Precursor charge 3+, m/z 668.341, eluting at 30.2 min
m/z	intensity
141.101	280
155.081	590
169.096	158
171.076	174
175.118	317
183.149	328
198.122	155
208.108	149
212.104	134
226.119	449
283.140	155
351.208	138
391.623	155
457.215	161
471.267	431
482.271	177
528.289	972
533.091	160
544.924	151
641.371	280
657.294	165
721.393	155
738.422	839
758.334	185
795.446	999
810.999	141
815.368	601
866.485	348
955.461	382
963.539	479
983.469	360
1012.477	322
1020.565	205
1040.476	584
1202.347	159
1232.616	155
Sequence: unknown
Neutral mass: 2002.001 Da

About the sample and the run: Source species: Rattus rattus. Exploratory bottom-up proteomics of rat limb bones to see how post-mortem conditions affect bone protein decay over short forensic timescales. Whole carcasses and excised fleshed limbs were exposed on a plastic surface, and defleshed bones were buried in soil. Samples were retrieved at intervals over 28 weeks, with 0-week controls. Sample details: material: limb bone; extract: acid-insoluble guanidine hydrochloride extract. Digestion of the proteins employed trypsin. For these measurements the instrument was Q Exactive HF.